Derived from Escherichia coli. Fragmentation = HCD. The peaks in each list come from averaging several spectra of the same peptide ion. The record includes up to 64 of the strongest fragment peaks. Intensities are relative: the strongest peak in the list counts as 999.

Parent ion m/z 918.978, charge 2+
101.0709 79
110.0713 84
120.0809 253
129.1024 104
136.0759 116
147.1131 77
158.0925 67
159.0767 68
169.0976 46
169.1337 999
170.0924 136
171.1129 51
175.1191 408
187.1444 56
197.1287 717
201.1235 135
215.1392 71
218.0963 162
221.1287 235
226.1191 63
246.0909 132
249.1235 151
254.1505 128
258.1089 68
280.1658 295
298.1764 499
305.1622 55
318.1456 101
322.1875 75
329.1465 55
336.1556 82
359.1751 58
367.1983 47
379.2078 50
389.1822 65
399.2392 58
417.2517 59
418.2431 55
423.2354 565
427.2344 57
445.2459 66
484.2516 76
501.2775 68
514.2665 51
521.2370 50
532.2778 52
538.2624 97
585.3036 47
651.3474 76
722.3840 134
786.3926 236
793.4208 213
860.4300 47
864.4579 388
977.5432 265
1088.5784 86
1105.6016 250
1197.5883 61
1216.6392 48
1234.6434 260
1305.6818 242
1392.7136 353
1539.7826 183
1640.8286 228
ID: PVTFSAEQLAAALDTFR (prob. 99%)
Mods: none
Calculated mass: 1835.9418 Da
Source protein: tRNA pseudouridine synthase B (truB, P60340)
Position in protein: 100-116
Fragment assignments: {"y1 +R": 175.1191, "y2 +F": 322.1875, "y3 +T": 423.2354, "y4 +D": 538.2624, "y5 +L": 651.3474, "y6 +A": 722.3840, "y7 +A": 793.4208, "y8 +A": 864.4579, "y9 +L": 977.5432, "y10 +Q": 1105.6016, "y11 +E": 1234.6434, "y12 +A": 1305.6818, "y13 +S": 1392.7136, "y14 +F": 1539.7826, "y15 +T": 1640.8286, "b2 +PV": 197.1287, "b3 +T": 298.1764, "b4 +F": 445.2459, "b5 +S": 532.2778, "y1-NH3": 158.0925, "y2-NH3": 305.1622, "y4-NH3": 521.2370, "y10-NH3": 1088.5784, "y11-H2O": 1216.6392, "b3-H2O": 280.1658, "b4-H2O": 427.2344, "b5-H2O": 514.2665, "b6-H2O": 585.3036, "a2": 169.1337, "a4": 417.2517, "SA internal": 159.0767, "VT internal": 201.1235, "TF-CO internal": 221.1287, "TF internal": 249.1235, "EQ internal": 258.1089, "TFS-H2O internal": 318.1456, "AEQ internal": 329.1465, "TFS internal": 336.1556, "imm Q": 101.0709, "imm F": 120.0809}